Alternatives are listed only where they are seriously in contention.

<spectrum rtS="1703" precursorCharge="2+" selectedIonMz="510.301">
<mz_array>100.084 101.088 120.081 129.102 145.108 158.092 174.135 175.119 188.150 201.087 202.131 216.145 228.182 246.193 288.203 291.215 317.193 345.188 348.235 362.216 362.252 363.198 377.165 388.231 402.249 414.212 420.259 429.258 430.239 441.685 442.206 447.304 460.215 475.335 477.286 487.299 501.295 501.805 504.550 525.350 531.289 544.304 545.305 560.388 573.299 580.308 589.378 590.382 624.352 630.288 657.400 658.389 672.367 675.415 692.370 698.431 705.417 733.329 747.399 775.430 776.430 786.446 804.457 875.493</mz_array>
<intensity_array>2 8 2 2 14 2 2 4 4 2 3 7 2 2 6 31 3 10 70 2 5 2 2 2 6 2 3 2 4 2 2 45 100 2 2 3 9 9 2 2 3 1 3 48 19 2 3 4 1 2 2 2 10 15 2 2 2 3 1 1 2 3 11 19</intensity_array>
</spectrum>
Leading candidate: (itraq4)-AEDLVGK(itraq4)
Reliability: very high, 99%
Could also be: none in contention
Formula: C39[13C]6H78N10[15N]2O14
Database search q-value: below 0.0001
Measured neutral mass: 1018.587 Da
Order not fixed by the main ion series: none
Peak identities: tag ion = 145.108, a1 = 188.150, b1 = 216.145, y1 = 291.215, a2 = 317.193, b2 = 345.188, y2 = 348.235, b3-H2O = 442.206, y3 = 447.304, b3 = 460.215, prec-H2O++ = 501.295, a4 = 545.305, y4 = 560.388, b4 = 573.299, y5-H2O = 657.400, y5-NH3 = 658.389, b5 = 672.367, y5 = 675.415, y6-H2O = 786.446, y6 = 804.457

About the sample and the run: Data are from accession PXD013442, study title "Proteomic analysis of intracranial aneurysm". Organism: Homo sapiens. The sample: material: brain vessel tissue; groups in itraq mix: control and three intracranial aneurysm subgroups (pooled). The digest was prepared with trypsin. Which instrument and fragmentation? LTQ Orbitrap and HCD.